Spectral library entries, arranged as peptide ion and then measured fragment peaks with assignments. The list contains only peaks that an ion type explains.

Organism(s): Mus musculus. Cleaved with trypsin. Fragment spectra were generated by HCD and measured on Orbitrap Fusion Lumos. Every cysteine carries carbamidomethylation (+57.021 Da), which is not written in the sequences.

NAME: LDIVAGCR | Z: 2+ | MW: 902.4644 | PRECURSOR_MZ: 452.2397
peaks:
133.042   4 = imm C(cam)
158.091   4 = y1-NH3
175.118   31 = y1
201.122   31 = a2
228.134   4 = VAG internal
229.118   38 = b2
318.123   4 = y2-NH3
328.187   4 = DIV internal
342.202   15 = b3
375.144   6 = y3-NH3
392.171   33 = y3
399.226   3 = DIVA internal
446.182   9 = y4-NH3
463.208   100 = y4
545.249   5 = y5-NH3
562.277   92 = y5
675.363   62 = y6
790.391   34 = y7
Posterior probability: 0.99

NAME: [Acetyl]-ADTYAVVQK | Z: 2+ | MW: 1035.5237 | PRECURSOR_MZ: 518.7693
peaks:
129.101   37 = y1-H2O
130.085   18 = y1-NH3
136.075   55 = imm Y
147.112   35 = y1
189.086   41 = DT-CO internal
199.070   15 = DT-H2O internal
201.086   7 = a2
217.081   13 = DT internal
228.133   17 = VQ internal
229.081   28 = b2
235.107   5 = YA internal
237.122   16 = TY-CO internal
247.107   7 = TY-H2O internal
257.160   19 = y2-H2O
258.144   33 = y2-NH3
265.118   7 = TY internal
270.181   6 = AVV internal
275.171   34 = y2
302.135   13 = a3
312.118   40 = b3-H2O
330.129   27 = b3
334.177   9 = YAV internal
356.226   5 = y3-H2O
357.214   6 = y3-NH3
362.134   9 = DTY-H2O internal
374.240   45 = y3
380.145   5 = DTY internal
433.245   6 = YAVV internal
453.240   20 = y8-H2O 2+
473.308   32 = y4
475.183   19 = b4-H2O
493.192   12 = b4
509.762   5 = precursor-H2O 2+
544.346   100 = y5
546.218   10 = b5-H2O
564.230   17 = b5
645.281   7 = b6-H2O
707.410   70 = y6
808.457   19 = y7
905.479   10 = y8-H2O
923.486   12 = y8
Posterior probability: 0.99

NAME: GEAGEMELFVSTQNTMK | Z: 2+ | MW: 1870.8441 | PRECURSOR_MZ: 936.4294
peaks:
120.081   14 = imm F
129.102   14 = y1-H2O
130.085   10 = y1-NH3
147.112   18 = y1
159.076   14 = a2
187.070   34 = b2
258.107   39 = b3
278.153   8 = y2
318.110   13 = GEM internal
374.174   14 = MEL internal
389.146   7 = AGEM internal
426.162   17 = b5-H2O
493.244   19 = y4
604.284   9 = y5-NH3
621.309   9 = y5
722.348   30 = y6
792.364   12 = y7-NH3
809.383   100 = y7
908.448   66 = y8
1055.518   94 = y9
1168.597   38 = y10
1297.652   32 = y11
1428.687   19 = y12
Posterior probability: 0.99

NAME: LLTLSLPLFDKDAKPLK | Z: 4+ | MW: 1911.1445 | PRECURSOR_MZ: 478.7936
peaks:
120.080   16 = imm F
129.102   34 = y1-H2O
130.085   8 = y1-NH3
147.113   13 = y1
199.180   58 = a2
227.175   24 = b2
260.194   8 = y2
284.160   11 = TLS-H2O internal
302.170   6 = TLS internal
328.217   8 = b3
357.249   49 = y3
424.582   12 = y11 3+
510.328   9 = b5-H2O
556.382   11 = y5
587.845   19 = y10 2+
636.373   100 = y11 2+
671.407   14 = y6
736.427   24 = y13 2+
736.932   25 = y13 2+ M+1
799.501   12 = y7
1061.606   14 = y9
1271.745   8 = y11
Posterior probability: 0.99